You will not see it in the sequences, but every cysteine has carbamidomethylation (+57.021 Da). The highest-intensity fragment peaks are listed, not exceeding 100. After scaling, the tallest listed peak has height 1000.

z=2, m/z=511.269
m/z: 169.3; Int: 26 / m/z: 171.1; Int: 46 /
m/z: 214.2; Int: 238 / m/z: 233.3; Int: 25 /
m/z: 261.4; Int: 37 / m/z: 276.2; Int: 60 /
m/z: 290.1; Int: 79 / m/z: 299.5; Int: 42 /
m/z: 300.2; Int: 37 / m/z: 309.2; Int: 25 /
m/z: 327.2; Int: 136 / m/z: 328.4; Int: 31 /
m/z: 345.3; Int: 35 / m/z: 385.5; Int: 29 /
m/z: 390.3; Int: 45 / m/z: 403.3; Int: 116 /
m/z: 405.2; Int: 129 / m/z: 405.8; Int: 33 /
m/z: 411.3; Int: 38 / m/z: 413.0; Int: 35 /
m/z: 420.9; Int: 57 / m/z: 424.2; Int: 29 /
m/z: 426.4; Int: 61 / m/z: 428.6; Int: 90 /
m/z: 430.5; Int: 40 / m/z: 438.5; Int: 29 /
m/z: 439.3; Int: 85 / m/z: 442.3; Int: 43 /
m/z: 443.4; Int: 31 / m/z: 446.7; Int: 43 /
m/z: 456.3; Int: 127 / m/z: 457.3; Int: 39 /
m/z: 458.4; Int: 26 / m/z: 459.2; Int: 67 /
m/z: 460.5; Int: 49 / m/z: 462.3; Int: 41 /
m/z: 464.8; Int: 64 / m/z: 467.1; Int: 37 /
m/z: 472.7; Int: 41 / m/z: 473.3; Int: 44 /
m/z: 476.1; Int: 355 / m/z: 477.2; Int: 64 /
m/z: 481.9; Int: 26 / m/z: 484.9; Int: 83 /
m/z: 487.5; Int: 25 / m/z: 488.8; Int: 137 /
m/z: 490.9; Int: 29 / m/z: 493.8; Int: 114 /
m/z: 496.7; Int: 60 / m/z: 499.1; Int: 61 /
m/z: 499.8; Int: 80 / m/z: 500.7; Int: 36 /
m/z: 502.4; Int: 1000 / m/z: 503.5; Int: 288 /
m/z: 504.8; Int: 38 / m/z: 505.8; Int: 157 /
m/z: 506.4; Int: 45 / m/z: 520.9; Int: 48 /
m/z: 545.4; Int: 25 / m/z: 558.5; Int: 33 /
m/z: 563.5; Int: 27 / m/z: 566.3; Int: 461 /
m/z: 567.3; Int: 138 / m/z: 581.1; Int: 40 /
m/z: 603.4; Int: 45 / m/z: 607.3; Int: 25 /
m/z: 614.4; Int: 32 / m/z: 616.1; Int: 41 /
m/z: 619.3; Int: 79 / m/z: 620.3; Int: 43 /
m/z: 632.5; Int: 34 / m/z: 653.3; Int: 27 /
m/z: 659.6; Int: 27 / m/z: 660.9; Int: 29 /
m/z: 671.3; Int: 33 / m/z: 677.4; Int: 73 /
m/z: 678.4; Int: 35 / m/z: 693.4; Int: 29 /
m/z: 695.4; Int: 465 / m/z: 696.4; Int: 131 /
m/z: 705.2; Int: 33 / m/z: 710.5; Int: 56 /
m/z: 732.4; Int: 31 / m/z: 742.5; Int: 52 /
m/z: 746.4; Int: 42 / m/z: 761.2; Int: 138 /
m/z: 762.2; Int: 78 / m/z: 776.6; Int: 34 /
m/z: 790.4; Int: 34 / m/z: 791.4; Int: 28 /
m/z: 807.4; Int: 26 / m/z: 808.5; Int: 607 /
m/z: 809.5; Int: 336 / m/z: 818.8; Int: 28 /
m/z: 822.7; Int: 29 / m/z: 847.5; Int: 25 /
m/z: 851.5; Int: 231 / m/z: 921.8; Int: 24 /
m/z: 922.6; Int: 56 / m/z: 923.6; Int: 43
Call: VNLEYLDR (prob. 0.99)
Modifications: none
Molecular formula: C45H72N12O15
Calculated monoisotopic mass: 1020.5240 Da
Identified fragments: 214.2 b2, 290.1 y2, 309.2 b3-H2O, 327.2 b3, 403.3 y3, 439.3 b4-NH3, 456.3 b4, 457.3 b4 13C, 502.4 precursor-H2O(2+), 566.3 y4, 567.3 y4 13C, 619.3 b5, 695.4 y5, 696.4 y5 13C, 732.4 b6, 790.4 y6-H2O, 808.5 y6, 809.5 y6 13C, 847.5 b7

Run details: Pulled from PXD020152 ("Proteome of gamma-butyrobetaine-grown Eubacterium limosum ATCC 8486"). Biological source: Eubacterium limosum. Sample conditions: strain: ATCC 8486; genome: CP019962.1; material: cells; treatment: gamma-butyrobetaine as growth substrate; dose: 50 mM; medium: defined anaerobic low salt medium. Peptides were generated by digestion with trypsin. Instrument = Orbitrap Fusion. Low-resolution MS/MS; allow 0.5 m/z on fragment masses.